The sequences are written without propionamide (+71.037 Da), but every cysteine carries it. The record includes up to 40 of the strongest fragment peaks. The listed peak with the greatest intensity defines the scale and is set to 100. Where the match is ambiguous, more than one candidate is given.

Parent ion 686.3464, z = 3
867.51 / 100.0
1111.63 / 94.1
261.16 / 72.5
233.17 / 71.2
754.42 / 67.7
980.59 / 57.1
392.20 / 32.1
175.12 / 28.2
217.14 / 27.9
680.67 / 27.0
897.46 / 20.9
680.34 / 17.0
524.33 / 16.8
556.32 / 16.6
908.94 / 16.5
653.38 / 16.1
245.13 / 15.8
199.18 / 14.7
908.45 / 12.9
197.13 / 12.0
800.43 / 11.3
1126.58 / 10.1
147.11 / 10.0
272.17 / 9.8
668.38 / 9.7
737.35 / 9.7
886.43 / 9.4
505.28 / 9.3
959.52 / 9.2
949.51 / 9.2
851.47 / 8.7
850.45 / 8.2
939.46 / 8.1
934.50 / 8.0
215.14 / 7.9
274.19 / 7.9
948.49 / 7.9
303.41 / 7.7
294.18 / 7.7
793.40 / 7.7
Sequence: not identified

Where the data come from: The sample under study is from Homo sapiens. Sample details: material: anti-Flag immunoprecipitate from whole-cell lysate; extract: Flag affinity pull-down, SDS-PAGE gel bands. Enzyme used for proteolysis: trypsin. Instrument: Q Exactive HF; fragmentation: HCD.